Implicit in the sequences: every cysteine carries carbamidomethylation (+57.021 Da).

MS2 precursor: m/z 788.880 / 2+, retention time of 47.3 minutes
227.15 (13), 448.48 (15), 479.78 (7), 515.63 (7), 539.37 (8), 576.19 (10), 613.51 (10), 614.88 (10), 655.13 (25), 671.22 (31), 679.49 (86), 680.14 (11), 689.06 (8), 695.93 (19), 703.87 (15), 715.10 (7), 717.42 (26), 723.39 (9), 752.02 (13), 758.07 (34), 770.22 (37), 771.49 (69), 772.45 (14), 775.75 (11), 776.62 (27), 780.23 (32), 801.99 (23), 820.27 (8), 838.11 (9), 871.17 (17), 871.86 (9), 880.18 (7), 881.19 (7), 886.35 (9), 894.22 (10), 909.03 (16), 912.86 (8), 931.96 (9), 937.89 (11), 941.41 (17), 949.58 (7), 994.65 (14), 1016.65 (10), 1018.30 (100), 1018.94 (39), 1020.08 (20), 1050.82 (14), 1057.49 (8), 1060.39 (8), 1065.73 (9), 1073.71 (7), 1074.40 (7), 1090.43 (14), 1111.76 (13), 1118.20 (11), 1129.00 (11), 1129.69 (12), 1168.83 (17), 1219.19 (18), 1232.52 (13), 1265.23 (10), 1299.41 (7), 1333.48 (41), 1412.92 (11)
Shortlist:
1. NENNSFLFYGLMK 99%
Mods: none; Calculated monoisotopic mass: 1575.7392 Da; Explained intensity: 22%; Bonds covered: 6 of 12; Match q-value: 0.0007; Protein match: Type I restriction enzyme S subunit (C8U37_10868, A0A2T5IL04); Location: 320-332; Taxon: Trichococcus patagoniensis; Order not fixed by the main ion series: N1-E2, N4-S5, F8-L11, M12-K13
Peak assignments:
- 689.06: b6-17
- 758.07: y6
- 801.99: b7-17
- 871.17: y7
- 1018.30: y8
- 1219.19: y10
- 1299.41: b11
- 1333.48: y11

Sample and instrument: The origin of the sample is Trichococcus patagoniensis. Experimental condition: strain: DSM 18806T; material: cells; treatment: growth at 30 °C; extract: French press lysate, in-gel tryptic digest; fraction: gel slice b. Digestion enzyme: trypsin. Fragmentation by CID; spectra measured on LTQ Orbitrap. Fragments were measured at unit resolution, so match them within 0.5 m/z.